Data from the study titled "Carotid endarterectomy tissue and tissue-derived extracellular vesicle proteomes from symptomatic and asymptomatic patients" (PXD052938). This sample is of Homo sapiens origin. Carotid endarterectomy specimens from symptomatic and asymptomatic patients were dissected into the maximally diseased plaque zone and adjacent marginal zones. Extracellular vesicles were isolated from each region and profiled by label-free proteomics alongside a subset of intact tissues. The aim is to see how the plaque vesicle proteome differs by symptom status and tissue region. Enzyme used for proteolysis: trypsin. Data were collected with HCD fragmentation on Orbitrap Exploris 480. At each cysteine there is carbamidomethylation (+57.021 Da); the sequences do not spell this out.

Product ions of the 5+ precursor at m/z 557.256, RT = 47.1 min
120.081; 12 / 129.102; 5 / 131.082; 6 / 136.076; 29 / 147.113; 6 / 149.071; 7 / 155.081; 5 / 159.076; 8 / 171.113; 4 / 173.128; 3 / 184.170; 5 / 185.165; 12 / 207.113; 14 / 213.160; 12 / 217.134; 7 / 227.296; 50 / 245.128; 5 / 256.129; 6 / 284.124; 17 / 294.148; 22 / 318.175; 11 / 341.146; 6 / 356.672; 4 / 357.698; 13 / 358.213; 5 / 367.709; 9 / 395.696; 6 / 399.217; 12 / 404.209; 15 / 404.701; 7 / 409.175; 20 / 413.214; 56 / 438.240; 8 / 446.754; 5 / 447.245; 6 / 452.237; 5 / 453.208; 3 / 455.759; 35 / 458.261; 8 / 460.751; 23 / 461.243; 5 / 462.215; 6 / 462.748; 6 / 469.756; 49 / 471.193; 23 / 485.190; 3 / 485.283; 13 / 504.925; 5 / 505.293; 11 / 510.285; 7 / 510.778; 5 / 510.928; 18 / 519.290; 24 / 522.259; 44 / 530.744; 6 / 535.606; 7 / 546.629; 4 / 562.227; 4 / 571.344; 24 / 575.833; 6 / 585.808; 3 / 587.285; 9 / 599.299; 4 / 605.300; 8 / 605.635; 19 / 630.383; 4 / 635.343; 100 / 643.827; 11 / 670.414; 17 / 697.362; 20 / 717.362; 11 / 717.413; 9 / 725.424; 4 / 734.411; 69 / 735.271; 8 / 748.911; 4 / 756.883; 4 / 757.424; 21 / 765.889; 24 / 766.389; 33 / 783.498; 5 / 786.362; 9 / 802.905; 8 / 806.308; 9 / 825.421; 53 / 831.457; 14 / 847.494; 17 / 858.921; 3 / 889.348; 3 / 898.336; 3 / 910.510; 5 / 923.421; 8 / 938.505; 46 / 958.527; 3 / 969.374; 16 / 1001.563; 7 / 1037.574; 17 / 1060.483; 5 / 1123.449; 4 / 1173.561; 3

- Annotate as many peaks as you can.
  147.11: y1 | 256.13: y4^2 | 786.36: y7 | 923.42: y8 | 462.22: y8^2 | 1060.48: y9 | 530.74: y9^2 | 1173.56: y10 | 587.29: y10^2 | 643.83: y11^2 | 717.36: y12^2 | 765.89: y13^2 | 510.93: y13^3 | 858.92: y15^2 | 605.30: y16^3 | 806.31: b7 | 969.37: b8 | 485.19: b8^2 | 1123.45: b10 | 562.23: b10^2 | 129.10: y1-H2O | 453.21: y8-H2O^2 | 756.88: y13-H2O^2 | 207.11: a2 | 120.08: imm(F) | 136.08: imm(Y) | 766.39: y13^2 13C

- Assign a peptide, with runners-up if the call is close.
  AYFHN(+0.98)GDYPGEPFILHHSTSYNSK, fairly confident

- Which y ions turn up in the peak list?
  y1, y4, y7, y8, y9, y10, y11, y12, y13, y15 and y16.

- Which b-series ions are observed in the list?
  b7, b8 and b10.